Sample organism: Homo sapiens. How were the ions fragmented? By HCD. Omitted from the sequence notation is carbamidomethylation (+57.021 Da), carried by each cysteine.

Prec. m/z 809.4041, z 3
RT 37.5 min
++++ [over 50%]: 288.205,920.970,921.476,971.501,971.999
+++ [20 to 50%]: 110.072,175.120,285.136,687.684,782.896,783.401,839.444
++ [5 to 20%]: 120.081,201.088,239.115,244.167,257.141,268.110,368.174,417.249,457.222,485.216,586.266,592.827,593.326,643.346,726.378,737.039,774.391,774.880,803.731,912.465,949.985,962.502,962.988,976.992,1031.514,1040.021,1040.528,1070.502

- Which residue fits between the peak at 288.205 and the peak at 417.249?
  The gap is 129.044, which matches glutamate (E), residue mass 129.043.

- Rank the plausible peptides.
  {"AEFHTYLNHEGQLSRPEELR": 0.99}

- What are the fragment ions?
    110.072 immonium H
  120.081 immonium F
  175.120 y1
  201.088 b2
  239.115 HT internal
  257.141 FH-CO internal
  285.136 FH internal
  288.205 y2
  417.249 y3
  457.222 a4
  485.216 b4
  586.266 b5
  592.827 y10(2+)
  593.326 y10(2+) M+1
  643.346 y5
  774.391 y13-NH3(2+)
  782.896 y13(2+)
  783.401 y13(2+) M+1
  803.731 parent-NH3(3+)
  839.444 y14(2+)
  912.465 y15-NH3(2+)
  920.970 y15(2+)
  921.476 y15(2+) M+1
  962.502 y16-H2O(2+)
  962.988 y16-NH3(2+)
  971.501 y16(2+)
  971.999 y16(2+) M+1
  1031.514 y17-NH3(2+)
  1040.021 y17(2+)

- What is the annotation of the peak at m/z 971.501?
  The annotation at m/z 971.501 is y16(2+), which stands for the last 16 residues (TYLNHEGQLSRPEELR), charge 2+.

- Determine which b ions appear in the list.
  b2, b4 and b5.